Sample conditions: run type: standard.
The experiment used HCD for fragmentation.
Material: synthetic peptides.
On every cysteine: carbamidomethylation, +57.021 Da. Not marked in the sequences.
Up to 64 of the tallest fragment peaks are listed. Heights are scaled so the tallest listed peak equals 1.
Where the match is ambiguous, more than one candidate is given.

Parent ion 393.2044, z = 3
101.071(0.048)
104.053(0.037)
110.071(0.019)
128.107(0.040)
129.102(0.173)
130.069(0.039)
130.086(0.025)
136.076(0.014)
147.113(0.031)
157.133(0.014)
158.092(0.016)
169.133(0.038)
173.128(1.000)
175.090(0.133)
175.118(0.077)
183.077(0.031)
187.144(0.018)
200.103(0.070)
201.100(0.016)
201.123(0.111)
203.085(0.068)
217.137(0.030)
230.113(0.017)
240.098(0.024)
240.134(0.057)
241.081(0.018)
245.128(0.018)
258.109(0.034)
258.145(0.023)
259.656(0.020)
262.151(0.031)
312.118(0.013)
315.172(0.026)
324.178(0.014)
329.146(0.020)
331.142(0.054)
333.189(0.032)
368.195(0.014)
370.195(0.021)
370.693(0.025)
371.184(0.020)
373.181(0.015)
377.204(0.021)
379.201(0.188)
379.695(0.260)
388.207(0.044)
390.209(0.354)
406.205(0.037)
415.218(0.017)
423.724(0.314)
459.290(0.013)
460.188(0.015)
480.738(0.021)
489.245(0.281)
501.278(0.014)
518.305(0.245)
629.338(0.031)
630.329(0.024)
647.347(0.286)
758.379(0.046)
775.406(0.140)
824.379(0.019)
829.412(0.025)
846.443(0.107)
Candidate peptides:
- SLMAQEKGASR (confidence 0.99)
Theoretical neutral mass: 1176.5921 Da; Precursor mass error: -0.6 ppm; Cleavages seen: 9 of 10
Fragment assignments: 101.071 -> imm. Q | 104.053 -> imm. M | 158.092 -> y1-NH3 | 173.128 -> a2 | 175.090 -> internal MA-CO | 175.118 -> y1 | 200.103 -> internal AQ | 201.123 -> b2 | 203.085 -> internal MA | 230.113 -> internal QE-CO | 240.098 -> internal QE-H2O | 240.134 -> internal EK-H2O | 258.109 -> internal QE | 258.145 -> internal EK | 259.656 -> y5²⁺ | 262.151 -> y2 | 324.178 -> y6²⁺ | 329.146 -> internal AQE | 331.142 -> internal MAQ | 333.189 -> y3 | 373.181 -> y4-NH3 | 379.201 -> y7-H2O²⁺ | 379.695 -> y7-NH3²⁺ | 388.207 -> y7²⁺ | 390.209 -> y4 | 423.724 -> y8²⁺ | 460.188 -> internal MAQE | 489.245 -> y9²⁺ | 501.278 -> y5-NH3 | 518.305 -> y5 | 629.338 -> y6-H2O | 647.347 -> y6 | 758.379 -> y7-NH3 | 775.406 -> y7 | 829.412 -> y8-NH3 | 846.443 -> y8